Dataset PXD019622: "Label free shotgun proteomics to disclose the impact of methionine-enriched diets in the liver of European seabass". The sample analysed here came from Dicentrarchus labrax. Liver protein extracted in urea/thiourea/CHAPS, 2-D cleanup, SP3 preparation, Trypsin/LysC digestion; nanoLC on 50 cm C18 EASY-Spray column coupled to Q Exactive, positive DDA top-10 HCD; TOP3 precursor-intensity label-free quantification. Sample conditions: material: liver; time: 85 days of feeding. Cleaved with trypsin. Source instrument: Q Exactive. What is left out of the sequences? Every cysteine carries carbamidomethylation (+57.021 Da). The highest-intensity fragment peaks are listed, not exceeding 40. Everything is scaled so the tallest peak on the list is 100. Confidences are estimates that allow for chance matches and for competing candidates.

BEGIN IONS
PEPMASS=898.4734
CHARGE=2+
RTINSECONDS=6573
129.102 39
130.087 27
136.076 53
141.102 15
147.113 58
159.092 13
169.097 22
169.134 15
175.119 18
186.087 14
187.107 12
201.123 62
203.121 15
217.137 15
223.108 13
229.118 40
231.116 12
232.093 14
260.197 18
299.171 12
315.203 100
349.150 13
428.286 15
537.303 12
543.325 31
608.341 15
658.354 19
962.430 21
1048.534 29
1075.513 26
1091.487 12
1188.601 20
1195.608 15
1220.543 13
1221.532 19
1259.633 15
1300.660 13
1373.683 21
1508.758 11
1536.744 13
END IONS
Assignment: AREGSEFGQLIANYIK (prob. 0.90)
Chemical formula: C80H126N22O25 | Error: +3.2 ppm | Order taken from the database: A1-Q9
Annotated peaks: {"y1": 147.11, "imm(Y)": 136.08, "y1-H2O": 129.10, "y1-NH3": 130.09, "b10": 1075.51, "b9": 962.43, "b13": 1373.68, "b11": 1188.60, "y2": 260.20, "b12": 1259.63, "y5": 608.34, "int. ANY": 349.15, "b14": 1536.74, "y4": 537.30, "int. GQL": 299.17, "a14": 1508.76}